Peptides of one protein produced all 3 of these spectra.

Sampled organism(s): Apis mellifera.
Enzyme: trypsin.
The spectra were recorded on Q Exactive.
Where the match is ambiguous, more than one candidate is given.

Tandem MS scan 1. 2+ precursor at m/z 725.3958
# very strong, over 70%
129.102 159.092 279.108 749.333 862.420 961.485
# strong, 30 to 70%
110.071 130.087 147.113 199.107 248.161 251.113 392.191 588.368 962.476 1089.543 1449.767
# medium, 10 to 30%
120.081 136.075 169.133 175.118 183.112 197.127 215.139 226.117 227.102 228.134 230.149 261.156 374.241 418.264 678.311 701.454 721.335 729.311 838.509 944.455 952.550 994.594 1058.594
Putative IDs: {"(pyro)-QSIWNHLVQITK": "98%"}
Explained peaks: 147.113 [y1] | 248.161 [y2] | 588.368 [y5] | 701.454 [y6] | 838.509 [y7] | 952.550 [y8] | 749.333 [b6] | 862.420 [b7] | 961.485 [b8] | 1089.543 [b9] | 129.102 [y1-18] | 130.087 [y1-17] | 230.149 [y2-18] | 944.455 [b8-17] | 721.335 [a6] | 197.127 [IT-18 internal] | 215.139 [IT internal] | 228.134 [VQ internal] | 110.071 [immonium H] | 159.092 [immonium W]

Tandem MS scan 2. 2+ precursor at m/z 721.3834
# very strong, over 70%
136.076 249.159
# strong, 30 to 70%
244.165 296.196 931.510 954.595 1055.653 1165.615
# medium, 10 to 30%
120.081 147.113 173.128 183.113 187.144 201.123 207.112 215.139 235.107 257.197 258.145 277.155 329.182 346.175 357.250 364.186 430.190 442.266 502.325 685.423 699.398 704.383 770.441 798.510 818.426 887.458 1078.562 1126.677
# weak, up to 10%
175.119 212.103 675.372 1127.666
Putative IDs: {"YLSFLNSDLIEK": "99%"}
Explained peaks: 147.113 [y1] | 502.325 [y4] | 704.383 [y6] | 818.426 [y7] | 931.510 [y8] | 1165.615 [y10] | 277.155 [b2] | 364.186 [b3] | 258.145 [y2-18] | 346.175 [b3-18] | 249.159 [a2] | 207.112 [SF-28 internal] | 235.107 [SF internal] | 430.190 [LNSD internal] | 120.081 [immonium F] | 136.076 [immonium Y]
Probably co-isolated: VTIATGVITNILPK (2+), giving 201.123 [b2] | 244.165 [y2] | 357.250 [y3] | 685.423 [y6] | 798.510 [y7] | 954.595 [y9] | 1055.653 [y10] | 1126.677 [y11]

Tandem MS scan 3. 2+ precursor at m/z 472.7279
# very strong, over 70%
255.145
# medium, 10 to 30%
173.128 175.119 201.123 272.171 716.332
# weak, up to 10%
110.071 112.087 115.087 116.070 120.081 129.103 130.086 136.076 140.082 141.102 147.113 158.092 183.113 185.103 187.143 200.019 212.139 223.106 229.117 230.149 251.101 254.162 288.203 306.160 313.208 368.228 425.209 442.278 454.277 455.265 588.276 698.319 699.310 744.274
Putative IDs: {"DIQYSYR": "98%"}
Explained peaks: 175.119 [y1] | 425.209 [y3] | 588.276 [y4] | 716.332 [y5] | 229.117 [b2] | 158.092 [y1-17] | 698.319 [y5-18] | 699.310 [y5-17] | 201.123 [a2] | 112.087 [immonium R-17] | 136.076 [immonium Y]

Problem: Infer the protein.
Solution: ABC transporter G family member 20 isoform X1 (409666, A0A7M7GVD2).

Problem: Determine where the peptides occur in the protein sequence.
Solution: QSIWNHLVQITK (238-249), YLSFLNSDLIEK (478-489), DIQYSYR (559-565).

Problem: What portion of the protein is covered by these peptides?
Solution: Coverage by residue: 31 of 799 (4%).